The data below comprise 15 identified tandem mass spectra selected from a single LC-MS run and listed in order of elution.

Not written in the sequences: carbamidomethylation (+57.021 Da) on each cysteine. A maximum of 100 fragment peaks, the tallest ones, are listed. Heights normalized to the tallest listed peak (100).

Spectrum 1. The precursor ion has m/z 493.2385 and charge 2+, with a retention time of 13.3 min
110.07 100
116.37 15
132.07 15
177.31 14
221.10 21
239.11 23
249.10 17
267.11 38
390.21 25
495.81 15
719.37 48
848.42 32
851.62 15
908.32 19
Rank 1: HETIDNTR
Probability correct: 90%
Labelled peaks:
H immonium 110.07
a2+ 239.11
b2-H2O+ 249.10
b2+ 267.11
y3+ 390.21
y6+ 719.37
y7+ 848.42

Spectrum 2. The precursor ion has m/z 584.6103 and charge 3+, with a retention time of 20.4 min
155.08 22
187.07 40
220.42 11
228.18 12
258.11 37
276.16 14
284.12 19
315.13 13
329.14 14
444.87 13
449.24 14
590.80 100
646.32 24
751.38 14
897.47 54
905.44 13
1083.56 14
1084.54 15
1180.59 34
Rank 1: AGEADQPGEPARPAEEK
Probability correct: 90%
Labelled peaks:
internal PG 155.08
internal GE 187.07
b3+ 258.11
y2+ 276.16
internal PGE 284.12
internal ADQ 315.13
b4+ 329.14
y8++ 449.24
y11++ 590.80
y12-NH3++ 646.32
y8+ 897.47
y11+ 1180.59

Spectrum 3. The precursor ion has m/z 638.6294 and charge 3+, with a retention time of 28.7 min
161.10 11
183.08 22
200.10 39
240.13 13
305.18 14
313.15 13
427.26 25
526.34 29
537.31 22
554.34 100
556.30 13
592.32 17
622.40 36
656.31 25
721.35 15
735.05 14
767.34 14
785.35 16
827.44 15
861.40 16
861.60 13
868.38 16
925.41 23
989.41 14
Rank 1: AQKVEPSNAGM(+15.99)EGFM(+15.99)SAK
Probability correct: 90%
Labelled peaks:
b2-NH3+ 183.08
b2+ 200.10
y3+ 305.18
b4+ 427.26
b5+ 556.30
y6+ 656.31
y7-CH4SO+ 721.35
y7-H2O+ 767.34
y7+ 785.35
y8-CH4SO+ 868.38
y9-CH4SO+ 925.41
y9+ 989.41

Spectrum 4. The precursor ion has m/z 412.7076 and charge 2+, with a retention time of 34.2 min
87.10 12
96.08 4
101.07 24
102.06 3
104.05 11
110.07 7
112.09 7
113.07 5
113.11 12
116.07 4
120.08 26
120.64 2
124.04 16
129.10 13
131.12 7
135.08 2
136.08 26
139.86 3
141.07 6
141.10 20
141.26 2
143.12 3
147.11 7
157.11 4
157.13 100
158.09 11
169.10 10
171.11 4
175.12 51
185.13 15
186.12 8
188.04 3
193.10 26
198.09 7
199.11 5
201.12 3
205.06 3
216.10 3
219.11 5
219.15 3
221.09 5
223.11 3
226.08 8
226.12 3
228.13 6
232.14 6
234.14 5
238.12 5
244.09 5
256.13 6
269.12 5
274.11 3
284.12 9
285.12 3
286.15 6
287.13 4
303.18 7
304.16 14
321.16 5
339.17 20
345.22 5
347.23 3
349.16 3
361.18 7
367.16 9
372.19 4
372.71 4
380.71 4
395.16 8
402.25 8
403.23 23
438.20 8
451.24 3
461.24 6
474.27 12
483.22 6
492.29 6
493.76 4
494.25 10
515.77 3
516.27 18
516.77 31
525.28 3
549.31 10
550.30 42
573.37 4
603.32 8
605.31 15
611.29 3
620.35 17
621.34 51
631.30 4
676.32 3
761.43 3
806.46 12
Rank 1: GM(+15.99)QFLGR
Probability correct: 90%
Labelled peaks:
Q immonium 101.07
M immonium 104.05
R-NH3 immonium 112.09
F immonium 120.08
b2-CH4SO+ 141.07
y1-H2O+ 157.11
y1-NH3+ 158.09
y1+ 175.12
b2+ 205.06
y2+ 232.14
b3-CH4SO+ 269.12
y3+ 345.22
prec-CH4SO++ 380.71
y4+ 492.29
y5-NH3+ 603.32
y5+ 620.35

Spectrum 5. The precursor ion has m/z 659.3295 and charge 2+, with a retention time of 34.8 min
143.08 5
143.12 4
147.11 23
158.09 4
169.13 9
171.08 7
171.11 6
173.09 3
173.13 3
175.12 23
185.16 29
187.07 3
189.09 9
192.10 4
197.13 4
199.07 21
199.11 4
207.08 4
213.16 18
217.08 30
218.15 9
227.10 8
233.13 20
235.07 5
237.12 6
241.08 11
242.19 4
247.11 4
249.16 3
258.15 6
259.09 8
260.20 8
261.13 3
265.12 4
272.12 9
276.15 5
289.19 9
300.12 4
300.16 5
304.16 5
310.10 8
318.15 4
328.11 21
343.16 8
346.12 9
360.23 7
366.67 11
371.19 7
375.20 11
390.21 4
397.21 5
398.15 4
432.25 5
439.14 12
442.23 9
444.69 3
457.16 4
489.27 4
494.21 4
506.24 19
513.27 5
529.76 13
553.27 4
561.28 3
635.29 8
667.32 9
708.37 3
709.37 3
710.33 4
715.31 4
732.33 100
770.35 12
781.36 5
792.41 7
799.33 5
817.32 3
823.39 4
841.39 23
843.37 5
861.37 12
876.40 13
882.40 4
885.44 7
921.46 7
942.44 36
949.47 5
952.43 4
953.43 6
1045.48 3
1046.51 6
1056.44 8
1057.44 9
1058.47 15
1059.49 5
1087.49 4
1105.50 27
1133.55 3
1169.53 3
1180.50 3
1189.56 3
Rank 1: KMHEMCVAALK
Probability correct: 90%
Labelled peaks:
y1+ 147.11
y2-H2O+ 242.19
y2+ 260.20
b3+ 397.21
b8++ 494.21
y9++ 529.76
y7+ 792.41
b6+ 817.32
y8+ 921.46
b9+ 1058.47
y10+ 1189.56

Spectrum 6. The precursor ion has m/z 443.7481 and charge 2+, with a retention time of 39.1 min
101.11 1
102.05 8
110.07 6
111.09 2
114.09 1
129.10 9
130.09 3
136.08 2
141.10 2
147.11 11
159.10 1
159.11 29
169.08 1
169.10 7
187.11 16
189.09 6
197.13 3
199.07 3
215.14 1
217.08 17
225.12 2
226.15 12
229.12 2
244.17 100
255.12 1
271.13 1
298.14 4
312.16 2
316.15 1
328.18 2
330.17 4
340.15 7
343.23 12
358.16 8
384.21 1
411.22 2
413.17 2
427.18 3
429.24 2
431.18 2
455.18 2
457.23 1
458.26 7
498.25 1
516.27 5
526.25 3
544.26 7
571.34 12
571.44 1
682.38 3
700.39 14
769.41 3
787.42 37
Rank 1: VSELDVPK
Probability correct: 99%
Labelled peaks:
K immonium 101.11
E immonium 102.05
y1-H2O+ 129.10
y1-NH3+ 130.09
y1+ 147.11
a2+ 159.11
b2-H2O+ 169.10
b2+ 187.11
internal SE-CO 189.09
internal VP 197.13
internal SE-H2O 199.07
internal SE 217.08
y2-H2O+ 226.15
internal LD 229.12
y2+ 244.17
b3-H2O+ 298.14
internal DVP 312.16
b3+ 316.15
internal LDV 328.18
internal SEL 330.17
internal ELD-H2O 340.15
y3+ 343.23
internal ELD 358.16
b4-H2O+ 411.22
b4+ 429.24
internal ELDV 457.23
y4+ 458.26
a5+ 516.27
b5-H2O+ 526.25
b5+ 544.26
y5+ 571.34
y6-H2O+ 682.38
y6+ 700.39
y7-H2O+ 769.41
y7+ 787.42

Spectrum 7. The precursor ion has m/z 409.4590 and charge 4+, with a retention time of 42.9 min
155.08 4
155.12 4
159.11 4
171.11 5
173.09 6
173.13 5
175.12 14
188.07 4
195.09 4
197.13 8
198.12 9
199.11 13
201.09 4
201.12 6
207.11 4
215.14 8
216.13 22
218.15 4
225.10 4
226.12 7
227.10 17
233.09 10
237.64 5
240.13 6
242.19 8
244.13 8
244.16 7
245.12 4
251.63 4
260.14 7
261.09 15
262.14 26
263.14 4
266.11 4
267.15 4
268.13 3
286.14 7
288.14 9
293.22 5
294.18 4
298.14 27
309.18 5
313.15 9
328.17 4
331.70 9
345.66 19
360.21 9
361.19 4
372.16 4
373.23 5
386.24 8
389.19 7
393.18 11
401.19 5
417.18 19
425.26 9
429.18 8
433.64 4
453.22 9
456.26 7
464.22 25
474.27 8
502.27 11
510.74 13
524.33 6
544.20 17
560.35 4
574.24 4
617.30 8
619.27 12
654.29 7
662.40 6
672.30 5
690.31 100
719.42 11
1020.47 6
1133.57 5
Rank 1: IKMEIDSKPEAMDK
Probability correct: 99%
Labelled peaks:
b2+ 242.19
b4++ 251.63
y2+ 262.14
internal PEA 298.14
y6++ 345.66
b3+ 373.23
internal KME 389.19
y3+ 393.18
internal PEAM 429.18
y8++ 453.22
y4+ 464.22
a4+ 474.27
b4+ 502.27
y9++ 510.74
y6-H2O+ 672.30
y6+ 690.31
y9+ 1020.47

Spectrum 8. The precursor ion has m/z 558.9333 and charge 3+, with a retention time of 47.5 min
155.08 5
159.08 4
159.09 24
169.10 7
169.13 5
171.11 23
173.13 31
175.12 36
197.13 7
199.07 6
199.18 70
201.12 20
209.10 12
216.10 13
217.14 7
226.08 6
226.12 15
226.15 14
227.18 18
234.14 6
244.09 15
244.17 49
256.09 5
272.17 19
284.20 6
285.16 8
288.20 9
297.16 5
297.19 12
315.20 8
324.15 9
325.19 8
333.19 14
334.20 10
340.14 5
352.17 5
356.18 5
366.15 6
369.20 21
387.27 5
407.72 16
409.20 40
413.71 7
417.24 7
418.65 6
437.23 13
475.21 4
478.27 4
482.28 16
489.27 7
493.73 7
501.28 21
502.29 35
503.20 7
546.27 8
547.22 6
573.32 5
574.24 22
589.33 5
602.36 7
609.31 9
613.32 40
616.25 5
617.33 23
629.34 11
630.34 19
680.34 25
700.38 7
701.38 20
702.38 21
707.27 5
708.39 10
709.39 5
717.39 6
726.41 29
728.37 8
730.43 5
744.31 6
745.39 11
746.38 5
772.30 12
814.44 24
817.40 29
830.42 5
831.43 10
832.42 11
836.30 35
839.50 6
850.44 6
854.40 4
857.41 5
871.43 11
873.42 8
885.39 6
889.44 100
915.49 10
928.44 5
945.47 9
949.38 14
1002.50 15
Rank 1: M(+15.99)RGEGCEIIMIGHR
Probability correct: 99%
Labelled peaks:
y1+ 175.12
y3-NH3+ 352.17
y3+ 369.20
b7++ 418.65
y4+ 482.28
b5+ 547.22
y5+ 613.32
y6-NH3+ 709.39
y6+ 726.41
b7-CH4SO+ 772.30
b7+ 836.30
b8-CH4SO+ 885.39
b8+ 949.38

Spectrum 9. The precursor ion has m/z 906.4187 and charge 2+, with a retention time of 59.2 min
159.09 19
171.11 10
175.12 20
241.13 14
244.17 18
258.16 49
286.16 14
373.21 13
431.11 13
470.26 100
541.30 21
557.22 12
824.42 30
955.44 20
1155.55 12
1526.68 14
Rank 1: WVGEGEAQMGPEAPPEK
Probability correct: 90%
Labelled peaks:
W immonium 159.09
a2+ 258.16
b2+ 286.16
y3+ 373.21
y4+ 470.26
y5+ 541.30
y8+ 824.42
y15+ 1526.68

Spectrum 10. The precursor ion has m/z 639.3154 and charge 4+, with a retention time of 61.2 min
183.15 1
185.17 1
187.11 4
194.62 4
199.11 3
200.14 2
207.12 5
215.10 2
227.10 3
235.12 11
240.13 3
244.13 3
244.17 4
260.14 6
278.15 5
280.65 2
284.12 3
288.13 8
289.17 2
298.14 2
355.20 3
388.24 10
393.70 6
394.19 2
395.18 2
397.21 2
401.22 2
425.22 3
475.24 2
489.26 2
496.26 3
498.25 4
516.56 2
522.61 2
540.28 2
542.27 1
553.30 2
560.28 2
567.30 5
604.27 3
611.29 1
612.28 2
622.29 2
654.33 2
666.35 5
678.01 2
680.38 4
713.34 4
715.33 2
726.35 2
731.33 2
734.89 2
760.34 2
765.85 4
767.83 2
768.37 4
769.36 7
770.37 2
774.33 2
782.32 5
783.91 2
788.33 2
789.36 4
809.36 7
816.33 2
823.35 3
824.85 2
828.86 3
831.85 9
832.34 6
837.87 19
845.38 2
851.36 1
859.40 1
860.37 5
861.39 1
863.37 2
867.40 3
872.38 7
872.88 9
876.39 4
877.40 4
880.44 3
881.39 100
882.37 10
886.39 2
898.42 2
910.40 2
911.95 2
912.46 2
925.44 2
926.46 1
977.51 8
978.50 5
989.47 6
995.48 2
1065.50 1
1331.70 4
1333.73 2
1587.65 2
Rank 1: KQM(+15.99)AEQGAEPHPEKPAELAAFMK
Probability correct: 90%
Labelled peaks:
b2-NH3+ 240.13
y2+ 278.15
b7++ 395.18
y3+ 425.22
b4+ 475.24
y9++ 489.26
y4+ 496.26
y14+++ 522.61
b5-CH4SO+ 540.28
y10++ 553.30
y5+ 567.30
b5+ 604.27
b11++ 612.28
y12++ 666.35
y6+ 680.38
y13++ 734.89
b7+ 789.36
y17++ 911.95
b9-CH4SO+ 925.44
y9+ 977.51
b20++ 1065.50
y12+ 1331.70

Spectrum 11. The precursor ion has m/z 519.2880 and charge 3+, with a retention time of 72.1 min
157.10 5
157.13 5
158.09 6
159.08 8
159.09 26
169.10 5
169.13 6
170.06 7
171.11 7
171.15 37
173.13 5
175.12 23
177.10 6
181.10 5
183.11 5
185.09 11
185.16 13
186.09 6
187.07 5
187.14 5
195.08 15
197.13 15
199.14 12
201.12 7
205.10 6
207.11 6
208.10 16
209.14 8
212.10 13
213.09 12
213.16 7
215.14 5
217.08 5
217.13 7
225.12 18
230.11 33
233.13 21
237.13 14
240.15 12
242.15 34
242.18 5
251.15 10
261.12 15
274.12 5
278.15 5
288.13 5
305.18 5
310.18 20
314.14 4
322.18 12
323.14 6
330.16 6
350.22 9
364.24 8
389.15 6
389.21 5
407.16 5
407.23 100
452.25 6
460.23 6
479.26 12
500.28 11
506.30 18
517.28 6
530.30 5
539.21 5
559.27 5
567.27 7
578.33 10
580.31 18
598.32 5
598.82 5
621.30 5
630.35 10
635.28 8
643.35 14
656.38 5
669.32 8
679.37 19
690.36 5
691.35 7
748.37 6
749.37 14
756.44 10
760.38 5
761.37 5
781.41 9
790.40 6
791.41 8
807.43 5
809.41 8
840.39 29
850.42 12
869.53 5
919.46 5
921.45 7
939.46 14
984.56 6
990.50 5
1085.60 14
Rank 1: LQTQTDLIHVPYK
Probability correct: 99%
Labelled peaks:
b2-NH3+ 225.12
b2+ 242.15
y2+ 310.18
y5++ 322.18
internal TDL 330.16
internal IHV 350.22
internal LIH 364.24
y3+ 407.23
internal DLIH 479.26
y4+ 506.30
b9-NH3++ 517.28
y10-H2O++ 598.32
y10-NH3++ 598.82
y5+ 643.35
b6-H2O+ 669.32
y6+ 756.44
y7+ 869.53
y8+ 984.56
y9+ 1085.60

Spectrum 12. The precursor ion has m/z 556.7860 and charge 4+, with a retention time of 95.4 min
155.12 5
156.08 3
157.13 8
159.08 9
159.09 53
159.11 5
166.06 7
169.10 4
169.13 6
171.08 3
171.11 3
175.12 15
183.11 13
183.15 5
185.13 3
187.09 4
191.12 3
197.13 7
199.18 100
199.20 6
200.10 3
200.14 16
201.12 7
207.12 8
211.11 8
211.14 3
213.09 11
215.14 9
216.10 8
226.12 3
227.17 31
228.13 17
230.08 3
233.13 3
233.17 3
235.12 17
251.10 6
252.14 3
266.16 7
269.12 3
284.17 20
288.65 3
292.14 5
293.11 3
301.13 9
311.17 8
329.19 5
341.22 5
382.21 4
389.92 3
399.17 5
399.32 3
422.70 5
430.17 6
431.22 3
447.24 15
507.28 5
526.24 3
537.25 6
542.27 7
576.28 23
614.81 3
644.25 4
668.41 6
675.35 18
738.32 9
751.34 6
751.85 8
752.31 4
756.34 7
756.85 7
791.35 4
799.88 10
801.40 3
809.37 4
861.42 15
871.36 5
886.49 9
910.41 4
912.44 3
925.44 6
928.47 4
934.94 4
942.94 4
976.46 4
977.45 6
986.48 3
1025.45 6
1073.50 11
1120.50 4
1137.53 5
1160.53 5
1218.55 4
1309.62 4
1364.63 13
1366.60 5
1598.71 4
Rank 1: LILNTAPHGFSPDWVEYHK
Probability correct: 99%
Labelled peaks:
W immonium 159.09
internal AP 169.10
a2+ 199.18
internal LN-CO 200.14
internal PH-CO 207.12
internal PD 213.09
internal NT 216.10
b2+ 227.17
internal LN 228.13
internal PH 235.12
y2-H2O+ 266.16
y2+ 284.17
internal PHG 292.14
internal YH 301.13
internal PDW 399.17
y6-NH3++ 422.70
internal EYH 430.17
y6++ 431.22
y3+ 447.24
internal PHGFS 526.24
y8++ 537.25
y4+ 576.28
y5+ 675.35
y12++ 751.34
y12++ iso1 751.85
y13-NH3++ 791.35
y13++ 799.88
y6+ 861.42
y16++ 942.94
y7+ 976.46
y8+ 1073.50
y9+ 1160.53
y11+ 1364.63
y13+ 1598.71

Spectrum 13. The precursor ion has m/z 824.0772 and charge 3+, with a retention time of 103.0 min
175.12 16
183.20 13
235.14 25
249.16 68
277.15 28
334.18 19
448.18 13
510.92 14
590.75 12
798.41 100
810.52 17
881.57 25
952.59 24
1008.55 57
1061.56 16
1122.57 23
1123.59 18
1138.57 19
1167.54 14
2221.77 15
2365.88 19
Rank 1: YLGFYDGNPAHLNPLPPEQTAR
Probability correct: 90%
Labelled peaks:
y1+ 175.12
a2+ 249.16
b2+ 277.15
b3+ 334.18
y7+ 798.41
y9+ 1008.55
y10+ 1122.57

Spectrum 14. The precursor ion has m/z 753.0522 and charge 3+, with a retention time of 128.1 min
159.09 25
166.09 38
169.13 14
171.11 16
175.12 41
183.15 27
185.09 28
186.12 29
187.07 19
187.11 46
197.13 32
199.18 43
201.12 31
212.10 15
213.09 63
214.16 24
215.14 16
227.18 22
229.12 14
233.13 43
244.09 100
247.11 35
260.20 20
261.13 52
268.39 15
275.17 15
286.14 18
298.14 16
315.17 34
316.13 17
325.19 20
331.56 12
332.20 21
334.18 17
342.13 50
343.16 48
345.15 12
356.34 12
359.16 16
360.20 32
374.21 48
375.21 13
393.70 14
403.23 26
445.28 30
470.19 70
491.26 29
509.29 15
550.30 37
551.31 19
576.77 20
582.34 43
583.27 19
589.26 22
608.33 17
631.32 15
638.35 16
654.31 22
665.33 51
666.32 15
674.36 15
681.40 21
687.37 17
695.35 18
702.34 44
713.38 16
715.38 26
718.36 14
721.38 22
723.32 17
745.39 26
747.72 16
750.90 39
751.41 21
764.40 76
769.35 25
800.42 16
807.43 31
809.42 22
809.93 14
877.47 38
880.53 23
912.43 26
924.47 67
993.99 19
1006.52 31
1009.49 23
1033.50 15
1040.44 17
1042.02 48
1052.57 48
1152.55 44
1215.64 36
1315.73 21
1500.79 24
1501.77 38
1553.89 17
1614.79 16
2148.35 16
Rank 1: LGYFKEEGLDVEIVDFAGGAK
Probability correct: 99%
Labelled peaks:
b2+ 171.11
y2-NH3+ 201.12
y3+ 275.17
y4-NH3+ 315.17
y4+ 332.20
b3+ 334.18
y5+ 403.23
y6+ 550.30
b10++ 576.77
y7+ 665.33
y8+ 764.40
y9+ 877.47
y10+ 1006.52
b10+ 1152.55
y15-H2O+ 1501.77
Another precursor seems to contribute: GADVVM(+15.99)ILLPDEQIADVYKNEVHANIK, 4+, precursor 753.39. Ions: b3+ 244.09, y2+ 260.20, b4+ 343.16, y4+ 445.28, y5+ 582.34, b6+ 589.26, y6+ 681.40, y13+ 1500.79

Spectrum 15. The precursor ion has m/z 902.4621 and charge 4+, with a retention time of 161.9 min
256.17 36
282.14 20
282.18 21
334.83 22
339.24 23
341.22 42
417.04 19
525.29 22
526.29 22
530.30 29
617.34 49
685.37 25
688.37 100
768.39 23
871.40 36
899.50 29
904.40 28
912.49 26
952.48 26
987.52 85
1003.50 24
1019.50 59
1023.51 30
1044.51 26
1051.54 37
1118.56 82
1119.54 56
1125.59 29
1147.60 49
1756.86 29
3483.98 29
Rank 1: ALAAYYEAVVTNVGAASAKPAANWVMGEIASQLNR
Probability correct: 90%
Labelled peaks:
b3+ 256.17
y4+ 530.30
y5+ 617.34
y6+ 688.37
y8-H2O+ 912.49
b9+ 952.48
y9+ 987.52
b10+ 1051.54
y10+ 1118.56
y16+ 1756.86

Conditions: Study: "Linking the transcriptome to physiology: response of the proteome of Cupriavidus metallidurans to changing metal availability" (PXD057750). The sample under study is from Cupriavidus metallidurans CH34. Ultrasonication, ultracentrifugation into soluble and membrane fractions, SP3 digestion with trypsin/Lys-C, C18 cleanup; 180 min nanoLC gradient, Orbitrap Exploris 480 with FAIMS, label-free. Recorded for this sample: medium: Tris-buffered mineral salt medium with sodium gluconate. The digest was prepared with trypsin. Acquisition details: instrument Orbitrap Exploris 480, fragmentation HCD.